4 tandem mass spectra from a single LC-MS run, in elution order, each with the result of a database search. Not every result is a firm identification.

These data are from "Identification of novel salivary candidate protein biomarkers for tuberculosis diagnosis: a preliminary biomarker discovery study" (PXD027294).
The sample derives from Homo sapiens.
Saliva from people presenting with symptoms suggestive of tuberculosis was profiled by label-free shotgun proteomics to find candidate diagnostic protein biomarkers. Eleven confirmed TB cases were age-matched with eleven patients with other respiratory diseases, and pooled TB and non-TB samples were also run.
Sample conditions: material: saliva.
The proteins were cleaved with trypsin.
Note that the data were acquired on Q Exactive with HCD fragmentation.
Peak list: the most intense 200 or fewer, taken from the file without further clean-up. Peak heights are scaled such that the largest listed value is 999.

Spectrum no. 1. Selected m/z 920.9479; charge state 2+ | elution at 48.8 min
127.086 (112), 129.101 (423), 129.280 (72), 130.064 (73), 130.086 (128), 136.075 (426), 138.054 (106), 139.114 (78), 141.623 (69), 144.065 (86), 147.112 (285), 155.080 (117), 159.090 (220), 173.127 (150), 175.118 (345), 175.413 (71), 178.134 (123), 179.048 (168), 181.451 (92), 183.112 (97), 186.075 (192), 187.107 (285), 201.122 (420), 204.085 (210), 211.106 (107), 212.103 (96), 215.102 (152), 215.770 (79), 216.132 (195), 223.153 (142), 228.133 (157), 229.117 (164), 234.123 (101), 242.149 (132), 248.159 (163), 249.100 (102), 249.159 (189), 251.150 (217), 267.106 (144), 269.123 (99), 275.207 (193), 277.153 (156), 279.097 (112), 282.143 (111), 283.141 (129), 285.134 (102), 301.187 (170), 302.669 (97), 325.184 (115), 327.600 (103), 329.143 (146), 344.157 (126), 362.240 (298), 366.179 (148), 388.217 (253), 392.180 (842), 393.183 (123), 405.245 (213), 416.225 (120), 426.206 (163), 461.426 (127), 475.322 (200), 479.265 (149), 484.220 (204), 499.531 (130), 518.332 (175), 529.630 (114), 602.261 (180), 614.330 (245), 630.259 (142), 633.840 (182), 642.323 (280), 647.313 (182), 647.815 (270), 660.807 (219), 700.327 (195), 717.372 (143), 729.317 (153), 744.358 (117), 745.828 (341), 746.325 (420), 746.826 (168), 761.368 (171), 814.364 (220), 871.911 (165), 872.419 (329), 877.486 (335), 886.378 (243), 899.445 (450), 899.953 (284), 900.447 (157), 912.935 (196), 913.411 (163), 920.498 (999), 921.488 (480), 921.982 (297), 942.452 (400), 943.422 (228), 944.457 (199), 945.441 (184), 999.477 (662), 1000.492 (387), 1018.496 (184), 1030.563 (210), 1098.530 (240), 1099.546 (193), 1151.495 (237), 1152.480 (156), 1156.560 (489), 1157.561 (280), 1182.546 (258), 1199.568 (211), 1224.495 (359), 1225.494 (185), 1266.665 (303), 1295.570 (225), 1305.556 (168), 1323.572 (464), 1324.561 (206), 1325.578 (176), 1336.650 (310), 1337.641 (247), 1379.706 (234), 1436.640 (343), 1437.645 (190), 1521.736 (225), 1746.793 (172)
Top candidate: LYDLHGDC(cam)SYVLSK(carb)K - probable
Modified residues: carbamidomethylation on C8 and carbamylation on K14
Error: -0.7 ppm
Explained intensity: 24%
Observed mass: 1839.881 Da
Order taken from the database: L1-Y2, L4-H5, G6-D7, C8-Y10, S13-K14
Fragment ions: 129.101 = y1-H2O+, 130.086 = y1-NH3+, 136.075 = imm(Y), 147.112 = y1+, 249.159 = a2+, 277.153 = b2+, 301.187 = y2-NH3+, 366.179 = internal DLH, 388.217 = y3-NH3+, 392.180 = b3+, 393.183 = b3+ iso1, 405.245 = y3+, 518.332 = y4+, 614.330 = a5+, 642.323 = b5+, 814.364 = b7+, 1182.546 = y10-NH3+, 1199.568 = y10+, 1224.495 = b10+, 1225.494 = b10+ iso1, 1295.570 = a11+, 1305.556 = b11-H2O+, 1323.572 = b11+, 1436.640 = b12+, 1437.645 = b12+ iso1

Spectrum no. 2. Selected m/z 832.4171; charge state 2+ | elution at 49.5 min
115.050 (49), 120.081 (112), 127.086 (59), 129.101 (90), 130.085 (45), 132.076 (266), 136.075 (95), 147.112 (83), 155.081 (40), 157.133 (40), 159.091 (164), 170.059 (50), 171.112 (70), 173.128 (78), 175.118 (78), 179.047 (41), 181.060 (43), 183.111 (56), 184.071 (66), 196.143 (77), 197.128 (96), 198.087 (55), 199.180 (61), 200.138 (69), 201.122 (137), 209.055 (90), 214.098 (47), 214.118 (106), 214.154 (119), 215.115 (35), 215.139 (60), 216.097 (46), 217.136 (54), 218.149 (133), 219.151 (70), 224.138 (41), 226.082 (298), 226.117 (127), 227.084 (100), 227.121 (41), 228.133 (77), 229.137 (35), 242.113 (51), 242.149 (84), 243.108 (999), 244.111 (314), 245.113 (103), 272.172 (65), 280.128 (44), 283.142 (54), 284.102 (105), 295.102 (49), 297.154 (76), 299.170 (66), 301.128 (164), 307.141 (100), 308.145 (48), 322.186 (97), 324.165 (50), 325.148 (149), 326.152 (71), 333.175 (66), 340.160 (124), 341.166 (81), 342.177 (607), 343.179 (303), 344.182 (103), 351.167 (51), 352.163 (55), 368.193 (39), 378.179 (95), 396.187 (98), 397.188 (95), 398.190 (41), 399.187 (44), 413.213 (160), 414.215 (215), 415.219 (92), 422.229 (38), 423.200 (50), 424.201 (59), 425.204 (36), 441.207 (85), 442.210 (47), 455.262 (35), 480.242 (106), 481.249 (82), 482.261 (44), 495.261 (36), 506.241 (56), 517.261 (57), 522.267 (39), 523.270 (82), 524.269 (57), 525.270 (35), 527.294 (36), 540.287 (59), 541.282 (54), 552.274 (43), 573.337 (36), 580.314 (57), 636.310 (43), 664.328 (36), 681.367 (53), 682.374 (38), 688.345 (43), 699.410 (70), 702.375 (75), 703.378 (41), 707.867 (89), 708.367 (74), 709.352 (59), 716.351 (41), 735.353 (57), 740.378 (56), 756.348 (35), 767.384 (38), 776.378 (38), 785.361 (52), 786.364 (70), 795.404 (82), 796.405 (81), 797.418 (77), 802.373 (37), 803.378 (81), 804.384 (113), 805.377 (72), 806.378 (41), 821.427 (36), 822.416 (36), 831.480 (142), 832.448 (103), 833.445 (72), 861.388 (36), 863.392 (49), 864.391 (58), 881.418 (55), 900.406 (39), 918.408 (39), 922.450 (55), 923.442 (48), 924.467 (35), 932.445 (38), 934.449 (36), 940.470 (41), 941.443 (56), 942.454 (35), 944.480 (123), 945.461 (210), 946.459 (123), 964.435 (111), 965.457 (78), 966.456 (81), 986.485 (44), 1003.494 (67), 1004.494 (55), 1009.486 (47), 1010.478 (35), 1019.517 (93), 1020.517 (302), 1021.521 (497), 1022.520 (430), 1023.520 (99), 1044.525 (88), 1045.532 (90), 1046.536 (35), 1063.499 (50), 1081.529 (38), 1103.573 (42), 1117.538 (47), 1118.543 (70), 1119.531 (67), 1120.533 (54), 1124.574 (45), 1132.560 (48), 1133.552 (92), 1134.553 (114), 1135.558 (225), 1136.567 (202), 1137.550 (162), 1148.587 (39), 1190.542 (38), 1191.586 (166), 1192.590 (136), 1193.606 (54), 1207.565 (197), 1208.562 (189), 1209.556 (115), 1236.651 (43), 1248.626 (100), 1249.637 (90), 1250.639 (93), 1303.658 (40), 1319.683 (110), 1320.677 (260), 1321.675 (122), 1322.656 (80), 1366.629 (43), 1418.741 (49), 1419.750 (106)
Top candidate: NQVAMNPTNTIFDAK - probable
Modified residues: none
Error: +9.7 ppm
Explained intensity: 24%
Observed mass: 1662.820 Da
Order taken from the database: N1-Q2, M5-I11
Fragment ions: 120.081 = imm(F), 129.101 = y1-H2O+, 130.085 = y1-NH3+, 147.112 = y1+, 200.138 = y2-H2O+, 201.122 = y2-NH3+, 215.115 = a2+, 218.149 = y2+, 226.082 = b2-NH3+, 227.084 = b2-NH3+ iso1, 243.108 = b2+, 244.111 = b2+ iso1, 245.113 = b2+ iso2, 299.170 = internal QVA, 324.165 = b3-H2O+, 325.148 = b3-NH3+, 326.152 = b3-NH3+ iso1, 333.175 = y3+, 342.177 = b3+, 343.179 = b3+ iso1, 344.182 = b3+ iso2, 396.187 = b4-NH3+, 413.213 = b4+, 480.242 = y4+, 552.274 = y10-NH3++

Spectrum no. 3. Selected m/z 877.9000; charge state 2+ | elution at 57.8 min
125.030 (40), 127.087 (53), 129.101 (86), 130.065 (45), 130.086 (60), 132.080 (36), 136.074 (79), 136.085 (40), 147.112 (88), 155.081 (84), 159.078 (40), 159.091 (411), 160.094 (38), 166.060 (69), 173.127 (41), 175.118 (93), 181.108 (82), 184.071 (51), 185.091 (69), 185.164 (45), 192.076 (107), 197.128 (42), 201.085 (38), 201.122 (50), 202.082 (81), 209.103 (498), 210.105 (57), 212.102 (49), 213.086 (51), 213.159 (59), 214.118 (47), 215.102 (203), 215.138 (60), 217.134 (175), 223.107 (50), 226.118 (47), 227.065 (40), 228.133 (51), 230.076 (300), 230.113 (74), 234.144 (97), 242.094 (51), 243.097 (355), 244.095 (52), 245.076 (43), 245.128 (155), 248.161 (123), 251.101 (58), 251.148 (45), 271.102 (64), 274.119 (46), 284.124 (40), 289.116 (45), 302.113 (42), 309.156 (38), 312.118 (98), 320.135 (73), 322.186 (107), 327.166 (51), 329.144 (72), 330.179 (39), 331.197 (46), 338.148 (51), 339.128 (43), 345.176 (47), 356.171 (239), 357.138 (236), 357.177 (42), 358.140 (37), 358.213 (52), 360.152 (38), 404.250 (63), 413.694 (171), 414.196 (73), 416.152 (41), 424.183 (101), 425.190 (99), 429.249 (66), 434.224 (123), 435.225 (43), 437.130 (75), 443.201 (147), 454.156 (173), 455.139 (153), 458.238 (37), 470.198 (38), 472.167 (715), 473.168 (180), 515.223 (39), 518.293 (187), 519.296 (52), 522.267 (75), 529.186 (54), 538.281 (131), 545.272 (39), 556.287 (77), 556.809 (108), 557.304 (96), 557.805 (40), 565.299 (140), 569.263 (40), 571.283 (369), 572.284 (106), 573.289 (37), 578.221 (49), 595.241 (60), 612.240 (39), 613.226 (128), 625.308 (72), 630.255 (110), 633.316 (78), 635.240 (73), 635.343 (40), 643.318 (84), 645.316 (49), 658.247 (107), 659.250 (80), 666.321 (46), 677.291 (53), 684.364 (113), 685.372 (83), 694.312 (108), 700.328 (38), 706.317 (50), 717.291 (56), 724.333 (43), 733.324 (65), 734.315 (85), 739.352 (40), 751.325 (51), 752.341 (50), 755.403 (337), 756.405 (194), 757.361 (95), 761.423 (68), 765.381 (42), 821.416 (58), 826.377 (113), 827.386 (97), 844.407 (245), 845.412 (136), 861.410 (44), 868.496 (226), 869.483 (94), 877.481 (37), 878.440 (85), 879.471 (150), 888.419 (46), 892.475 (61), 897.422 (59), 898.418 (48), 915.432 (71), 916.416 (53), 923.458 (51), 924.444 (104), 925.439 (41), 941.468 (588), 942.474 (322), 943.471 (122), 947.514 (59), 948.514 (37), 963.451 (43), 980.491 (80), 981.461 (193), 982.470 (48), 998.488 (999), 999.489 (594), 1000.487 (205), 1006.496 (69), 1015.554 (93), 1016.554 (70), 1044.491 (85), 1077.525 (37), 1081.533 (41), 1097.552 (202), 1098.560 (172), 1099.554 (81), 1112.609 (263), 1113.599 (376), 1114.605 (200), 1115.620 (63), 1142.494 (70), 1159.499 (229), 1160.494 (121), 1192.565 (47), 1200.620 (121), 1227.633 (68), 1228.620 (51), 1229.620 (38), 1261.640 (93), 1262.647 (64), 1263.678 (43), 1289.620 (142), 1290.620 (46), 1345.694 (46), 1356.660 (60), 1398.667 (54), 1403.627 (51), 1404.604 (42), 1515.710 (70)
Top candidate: (fo)-DVNDWVGPPNDNGVTK - likely
Observed mass: 1753.785 Da
Fragment ions: 129.101 = y1-H2O+, 130.086 = y1-NH3+, 147.112 = y1+, 159.091 = imm(W), 160.094 = imm(W) iso1, 215.102 = a2+, 243.097 = b2+, 248.161 = y2+, 309.156 = internal PPN, 329.144 = a3+, 339.128 = b3-H2O+, 357.138 = b3+, 358.140 = b3+ iso1, 404.250 = y4+, 424.183 = internal PPND, 454.156 = b4-H2O+, 455.139 = b4-NH3+, 472.167 = b4+, 473.168 = b4+ iso1, 515.223 = internal VNDW, 518.293 = y5+, 519.296 = y5+ iso1, 630.255 = a5+, 633.316 = y6+, 658.247 = b5+, 659.250 = b5+ iso1, 844.407 = y8+, 845.412 = y8+ iso1, 923.458 = y9-H2O+, 924.444 = y9-NH3+, 925.439 = y9-NH3+ iso1, 941.468 = y9+, 942.474 = y9+ iso1, 943.471 = y9+ iso2, 980.491 = y10-H2O+, 981.461 = y10-NH3+, 982.470 = y10-NH3+ iso1, 998.488 = y10+, 999.489 = y10+ iso1, 1000.487 = y10+ iso2, 1097.552 = y11+, 1098.560 = y11+ iso1, 1398.667 = y13+

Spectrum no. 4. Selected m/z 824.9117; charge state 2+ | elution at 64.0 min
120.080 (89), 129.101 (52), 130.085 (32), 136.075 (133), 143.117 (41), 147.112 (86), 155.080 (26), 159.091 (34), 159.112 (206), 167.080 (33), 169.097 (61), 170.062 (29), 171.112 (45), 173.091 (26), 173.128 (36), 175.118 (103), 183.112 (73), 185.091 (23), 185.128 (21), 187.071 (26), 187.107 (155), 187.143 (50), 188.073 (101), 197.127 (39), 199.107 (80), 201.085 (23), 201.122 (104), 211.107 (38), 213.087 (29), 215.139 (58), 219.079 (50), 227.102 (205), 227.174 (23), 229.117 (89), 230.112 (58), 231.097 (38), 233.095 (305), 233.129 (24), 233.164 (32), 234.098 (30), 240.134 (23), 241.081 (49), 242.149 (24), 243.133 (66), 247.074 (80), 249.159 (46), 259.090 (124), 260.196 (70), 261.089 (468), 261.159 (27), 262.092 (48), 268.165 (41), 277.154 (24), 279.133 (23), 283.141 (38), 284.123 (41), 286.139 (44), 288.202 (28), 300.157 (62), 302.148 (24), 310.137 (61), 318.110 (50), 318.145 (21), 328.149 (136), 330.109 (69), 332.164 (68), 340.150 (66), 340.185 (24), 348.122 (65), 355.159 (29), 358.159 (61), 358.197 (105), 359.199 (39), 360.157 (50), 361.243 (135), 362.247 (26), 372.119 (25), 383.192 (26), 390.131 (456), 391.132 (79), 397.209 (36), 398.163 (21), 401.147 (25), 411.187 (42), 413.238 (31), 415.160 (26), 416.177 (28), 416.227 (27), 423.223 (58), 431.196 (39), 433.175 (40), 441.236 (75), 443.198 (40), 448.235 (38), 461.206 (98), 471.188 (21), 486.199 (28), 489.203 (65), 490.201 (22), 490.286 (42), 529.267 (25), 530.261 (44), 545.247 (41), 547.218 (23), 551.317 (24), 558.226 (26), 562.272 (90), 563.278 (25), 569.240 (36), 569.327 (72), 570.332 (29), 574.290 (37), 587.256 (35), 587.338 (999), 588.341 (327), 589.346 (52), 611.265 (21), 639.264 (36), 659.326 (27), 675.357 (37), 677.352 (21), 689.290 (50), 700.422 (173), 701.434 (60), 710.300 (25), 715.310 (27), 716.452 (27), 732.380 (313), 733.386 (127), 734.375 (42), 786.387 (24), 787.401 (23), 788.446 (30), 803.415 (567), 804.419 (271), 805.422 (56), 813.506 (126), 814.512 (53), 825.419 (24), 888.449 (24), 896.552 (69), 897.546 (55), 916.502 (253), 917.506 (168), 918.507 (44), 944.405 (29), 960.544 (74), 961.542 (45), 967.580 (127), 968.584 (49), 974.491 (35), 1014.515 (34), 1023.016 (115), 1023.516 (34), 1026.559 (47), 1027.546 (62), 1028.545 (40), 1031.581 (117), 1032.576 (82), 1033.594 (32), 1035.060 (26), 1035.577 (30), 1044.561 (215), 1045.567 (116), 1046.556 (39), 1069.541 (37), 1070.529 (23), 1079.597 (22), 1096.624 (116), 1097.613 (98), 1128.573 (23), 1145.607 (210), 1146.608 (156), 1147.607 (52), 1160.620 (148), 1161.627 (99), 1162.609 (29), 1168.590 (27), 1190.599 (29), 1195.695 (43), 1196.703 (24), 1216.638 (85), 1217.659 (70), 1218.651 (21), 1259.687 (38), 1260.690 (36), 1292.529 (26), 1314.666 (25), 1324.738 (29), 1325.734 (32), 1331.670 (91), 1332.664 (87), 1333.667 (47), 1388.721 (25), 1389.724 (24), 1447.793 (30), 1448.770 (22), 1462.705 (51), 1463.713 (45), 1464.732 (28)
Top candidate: no confident match
Observed mass: 1647.809 Da